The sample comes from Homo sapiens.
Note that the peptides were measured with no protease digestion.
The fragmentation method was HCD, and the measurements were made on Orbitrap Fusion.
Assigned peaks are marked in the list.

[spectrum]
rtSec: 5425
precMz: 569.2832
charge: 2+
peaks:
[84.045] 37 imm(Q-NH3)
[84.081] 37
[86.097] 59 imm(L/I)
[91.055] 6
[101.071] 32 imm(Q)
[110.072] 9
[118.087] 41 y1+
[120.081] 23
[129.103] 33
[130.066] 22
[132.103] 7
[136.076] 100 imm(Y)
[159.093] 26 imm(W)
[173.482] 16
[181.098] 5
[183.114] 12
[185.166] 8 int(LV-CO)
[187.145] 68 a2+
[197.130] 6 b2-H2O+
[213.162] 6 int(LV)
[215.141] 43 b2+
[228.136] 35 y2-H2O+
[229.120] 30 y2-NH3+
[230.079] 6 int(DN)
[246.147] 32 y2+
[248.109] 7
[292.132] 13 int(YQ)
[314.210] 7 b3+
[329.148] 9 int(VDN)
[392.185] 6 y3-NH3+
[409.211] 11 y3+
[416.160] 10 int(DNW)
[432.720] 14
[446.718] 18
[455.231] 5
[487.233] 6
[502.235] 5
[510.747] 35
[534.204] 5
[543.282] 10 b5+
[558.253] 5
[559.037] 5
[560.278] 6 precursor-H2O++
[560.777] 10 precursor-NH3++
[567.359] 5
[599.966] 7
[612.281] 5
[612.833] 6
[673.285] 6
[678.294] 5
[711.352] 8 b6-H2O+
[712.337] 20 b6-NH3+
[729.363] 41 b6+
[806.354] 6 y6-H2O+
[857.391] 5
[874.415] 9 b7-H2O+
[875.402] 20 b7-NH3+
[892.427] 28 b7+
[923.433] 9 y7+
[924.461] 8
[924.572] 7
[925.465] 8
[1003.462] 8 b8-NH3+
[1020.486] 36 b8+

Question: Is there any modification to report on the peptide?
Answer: No, there is none to report.

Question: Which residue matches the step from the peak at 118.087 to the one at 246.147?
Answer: For a gap of 128.060, the match is glutamine (Q), with residue mass 128.059.

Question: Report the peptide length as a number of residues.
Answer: Residues: 9.

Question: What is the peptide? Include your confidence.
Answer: TLVDNWYQV
P(correct): 99%

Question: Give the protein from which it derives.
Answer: Apolipoprotein L2 (APOL2, Q9BQE5), residues 208 to 216.

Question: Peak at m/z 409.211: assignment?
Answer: You are looking at y3+ at m/z 409.211, which corresponds to the last 3 residues (YQV), charge 1+.